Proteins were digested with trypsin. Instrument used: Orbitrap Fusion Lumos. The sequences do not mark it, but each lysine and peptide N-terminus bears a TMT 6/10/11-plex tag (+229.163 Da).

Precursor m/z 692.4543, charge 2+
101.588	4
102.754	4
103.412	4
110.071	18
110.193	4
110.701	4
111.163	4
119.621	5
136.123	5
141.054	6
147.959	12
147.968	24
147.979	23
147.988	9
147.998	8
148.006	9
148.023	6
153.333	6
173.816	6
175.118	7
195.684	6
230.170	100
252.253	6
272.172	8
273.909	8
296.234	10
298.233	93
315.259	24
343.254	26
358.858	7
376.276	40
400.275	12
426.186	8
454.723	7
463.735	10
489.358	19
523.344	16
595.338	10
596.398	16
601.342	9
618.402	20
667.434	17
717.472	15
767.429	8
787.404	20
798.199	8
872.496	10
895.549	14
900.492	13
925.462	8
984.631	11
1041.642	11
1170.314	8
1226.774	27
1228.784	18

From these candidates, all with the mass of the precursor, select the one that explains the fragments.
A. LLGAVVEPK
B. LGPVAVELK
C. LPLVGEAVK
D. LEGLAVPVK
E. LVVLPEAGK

B, that is, LGPVAVELK. b and y ions that find a matching peak: 3 for A, 11 for B, 3 for C, 3 for D and 3 for E.

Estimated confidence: 99%
Annotation: 230.170 = tag ion | 315.259 = a1 | 343.254 = b1 | 376.276 = y1 | 400.275 = b2 | 489.358 = y2 | 596.398 = b4 | 618.402 = y3 | 667.434 = b5 | 717.472 = y4 | 895.549 = b7 | 984.631 = y7 | 1041.642 = y8